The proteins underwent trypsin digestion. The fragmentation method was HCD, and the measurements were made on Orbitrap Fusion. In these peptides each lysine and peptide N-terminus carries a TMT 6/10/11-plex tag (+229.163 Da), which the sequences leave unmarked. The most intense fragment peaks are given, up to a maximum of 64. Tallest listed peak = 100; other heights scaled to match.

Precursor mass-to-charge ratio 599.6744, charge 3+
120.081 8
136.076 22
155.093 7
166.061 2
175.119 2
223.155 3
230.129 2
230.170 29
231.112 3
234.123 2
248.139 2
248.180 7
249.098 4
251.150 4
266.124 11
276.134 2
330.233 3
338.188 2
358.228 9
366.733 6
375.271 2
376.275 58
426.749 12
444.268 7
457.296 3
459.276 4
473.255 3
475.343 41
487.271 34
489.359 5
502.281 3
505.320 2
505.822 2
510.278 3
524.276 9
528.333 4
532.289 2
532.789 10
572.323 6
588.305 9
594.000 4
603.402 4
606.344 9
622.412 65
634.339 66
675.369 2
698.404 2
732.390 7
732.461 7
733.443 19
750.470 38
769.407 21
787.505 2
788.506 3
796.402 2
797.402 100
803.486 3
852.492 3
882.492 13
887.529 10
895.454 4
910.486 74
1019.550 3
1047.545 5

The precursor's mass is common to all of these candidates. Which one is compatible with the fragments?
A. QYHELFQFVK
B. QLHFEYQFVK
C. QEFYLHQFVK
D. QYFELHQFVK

C = QEFYLHQFVK.

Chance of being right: 99%
Assigned peaks:
120.081  immonium F
136.076  immonium Y
223.155  internal LH-CO
230.170  whole tag
248.139  internal QF-CO
251.150  internal LH
266.124  internal HQ
276.134  internal QF
330.233  a1
358.228  b1
376.275  y1
444.268  y5^2
459.276  a2
475.343  y2
487.271  b2
524.276  b6^2
588.305  b7^2
594.000  p-NH3^3
606.344  a3
622.412  y3
634.339  b3
732.461  y4-H2O
733.443  y4-NH3
750.470  y4
769.407  a4
797.402  b4
882.492  a5
887.529  y5
910.486  b5
1019.550  a6
1047.545  b6